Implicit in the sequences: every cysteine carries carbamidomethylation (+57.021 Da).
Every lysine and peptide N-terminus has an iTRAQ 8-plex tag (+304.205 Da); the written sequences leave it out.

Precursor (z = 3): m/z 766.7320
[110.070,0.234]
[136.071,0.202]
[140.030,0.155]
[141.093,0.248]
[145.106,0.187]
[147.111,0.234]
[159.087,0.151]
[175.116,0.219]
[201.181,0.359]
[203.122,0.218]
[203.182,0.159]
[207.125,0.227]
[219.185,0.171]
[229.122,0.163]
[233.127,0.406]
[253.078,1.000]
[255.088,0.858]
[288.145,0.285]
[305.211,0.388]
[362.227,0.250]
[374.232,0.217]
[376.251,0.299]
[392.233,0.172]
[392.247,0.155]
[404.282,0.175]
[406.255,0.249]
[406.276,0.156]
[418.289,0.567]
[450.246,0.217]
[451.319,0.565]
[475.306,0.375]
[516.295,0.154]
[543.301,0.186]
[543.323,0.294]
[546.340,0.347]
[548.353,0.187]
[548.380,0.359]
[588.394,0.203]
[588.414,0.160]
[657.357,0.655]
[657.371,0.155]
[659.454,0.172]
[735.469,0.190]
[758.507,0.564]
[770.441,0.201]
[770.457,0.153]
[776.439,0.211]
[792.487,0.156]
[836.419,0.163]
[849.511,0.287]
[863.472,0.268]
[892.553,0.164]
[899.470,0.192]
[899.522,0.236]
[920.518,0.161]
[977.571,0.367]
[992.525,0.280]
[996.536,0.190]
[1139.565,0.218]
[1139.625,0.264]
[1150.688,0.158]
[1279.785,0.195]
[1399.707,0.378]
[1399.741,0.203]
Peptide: THNLEPYFESFINNLR (confidence 99%)
PTMs: only the fixed ones | Mass error: -0.2 ppm | Bonds covered: 12 of 15
Matched peaks: [(175.116, "y1"), (516.295, "y4"), (776.439, "y6"), (863.472, "y7"), (992.525, "y8"), (1139.565, "y9"), (1399.707, "y11"), (406.255, "b1"), (543.323, "b2"), (657.357, "b3"), (770.441, "b4"), (450.246, "b5^2"), (996.536, "b6"), (110.070, "imm. H"), (305.211, "whole tag")]

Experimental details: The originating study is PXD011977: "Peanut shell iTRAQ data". Sample from Arachis hypogaea. Sample details: run type: fraction series; material: shell; extract: high-pH reversed-phase peptide fraction; itraq channels: mixed treatment conditions. enzyme=trypsin. Acquired on TripleTOF 5600.